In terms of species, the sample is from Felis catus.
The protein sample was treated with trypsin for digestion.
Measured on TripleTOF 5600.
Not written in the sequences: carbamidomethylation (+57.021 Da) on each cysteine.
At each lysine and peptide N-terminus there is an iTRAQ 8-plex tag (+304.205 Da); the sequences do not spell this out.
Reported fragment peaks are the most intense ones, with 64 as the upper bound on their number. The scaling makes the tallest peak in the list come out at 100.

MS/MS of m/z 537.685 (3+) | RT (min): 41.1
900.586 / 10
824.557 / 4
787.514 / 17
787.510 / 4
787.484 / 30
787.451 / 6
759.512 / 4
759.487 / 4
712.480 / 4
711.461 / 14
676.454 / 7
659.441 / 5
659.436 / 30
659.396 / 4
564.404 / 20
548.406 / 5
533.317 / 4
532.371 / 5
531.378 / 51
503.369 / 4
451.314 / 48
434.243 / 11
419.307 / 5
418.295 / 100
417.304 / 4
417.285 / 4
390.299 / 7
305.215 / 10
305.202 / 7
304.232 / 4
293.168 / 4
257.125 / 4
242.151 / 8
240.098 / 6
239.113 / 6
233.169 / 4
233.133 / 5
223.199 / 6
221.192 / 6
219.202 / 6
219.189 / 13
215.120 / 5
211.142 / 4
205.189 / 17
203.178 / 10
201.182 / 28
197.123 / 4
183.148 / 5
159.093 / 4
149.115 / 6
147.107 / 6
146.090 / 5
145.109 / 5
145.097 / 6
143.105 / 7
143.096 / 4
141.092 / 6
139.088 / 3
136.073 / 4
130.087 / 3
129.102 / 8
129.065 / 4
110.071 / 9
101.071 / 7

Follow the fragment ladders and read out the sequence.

Precursor m/z 537.685, charge 3+, neutral mass 1610.033 Da.

y series read C-terminus first; origin at water plus a proton (19.018):
y1 451.314: +432.296 = K(+304.21)
y2 564.404: +113.090 = L/I
y3 711.461: +147.057 = F
y4 824.557: +113.096 = L/I
Remainder from the last y ion to MH+: 786.48 = a gap, left open

The b-ion series, read from the N-terminus, with a start of 1.007 (one proton):
b1 418.295: +417.288 = L/I with the terminal +304.21
b2 531.378: +113.083 = L/I
b3 659.441: +128.063 = Q
b4 787.510: +128.069 = Q
b5 900.586: +113.076 = L/I
What remains between the final b ion and the whole peptide (MH+, less water)? 692.44 = a gap, left open

It matches LLQQLFLK, which is 1610.038 Da by calculation. Telling L from I takes more than these masses.

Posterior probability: 99%
Peak labels: 451.314 (y1), 564.404 (y2), 711.461 (y3), 824.557 (y4), 418.295 (b1), 531.378 (b2), 659.441 (b3), 787.510 (b4), 900.586 (b5), 390.299 (a1), 101.071 (imm(Q)), 305.215 (intact tag)